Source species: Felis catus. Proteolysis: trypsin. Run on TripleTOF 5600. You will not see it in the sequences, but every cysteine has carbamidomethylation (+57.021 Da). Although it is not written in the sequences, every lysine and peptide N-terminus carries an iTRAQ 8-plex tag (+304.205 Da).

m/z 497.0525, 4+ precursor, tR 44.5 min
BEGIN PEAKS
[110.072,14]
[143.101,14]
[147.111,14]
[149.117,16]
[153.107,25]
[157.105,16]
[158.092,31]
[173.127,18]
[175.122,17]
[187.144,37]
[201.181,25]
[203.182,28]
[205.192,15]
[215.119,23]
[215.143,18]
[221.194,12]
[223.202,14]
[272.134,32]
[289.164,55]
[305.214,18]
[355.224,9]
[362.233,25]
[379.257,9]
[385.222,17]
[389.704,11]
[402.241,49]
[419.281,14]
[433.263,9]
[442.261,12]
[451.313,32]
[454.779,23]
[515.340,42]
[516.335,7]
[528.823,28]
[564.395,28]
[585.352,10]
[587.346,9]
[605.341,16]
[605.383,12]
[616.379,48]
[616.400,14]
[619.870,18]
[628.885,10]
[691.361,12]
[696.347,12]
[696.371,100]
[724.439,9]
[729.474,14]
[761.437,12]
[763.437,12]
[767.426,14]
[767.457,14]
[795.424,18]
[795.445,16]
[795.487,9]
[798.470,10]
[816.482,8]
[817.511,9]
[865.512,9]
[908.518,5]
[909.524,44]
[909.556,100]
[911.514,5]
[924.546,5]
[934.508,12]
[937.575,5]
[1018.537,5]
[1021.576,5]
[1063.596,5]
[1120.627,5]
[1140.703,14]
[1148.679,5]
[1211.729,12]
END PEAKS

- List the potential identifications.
  GKDFLSLTLLGGR
Chance of being right: 0.99
Alternative assignments: n/a

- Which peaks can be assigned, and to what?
  y1-17 158.092, y1 175.122, y3-17 272.134, y3 289.164, tag ion 305.214, b1 362.233, y4-17 385.222, y4 402.241, y5 515.340, b4(2+) 528.823, b5(2+) 585.352, y11-18(2+) 587.346, y6 616.379, b6-18(2+) 619.870, b6(2+) 628.885, y7 729.474, y8-18 798.470, y8 816.482, b3 909.556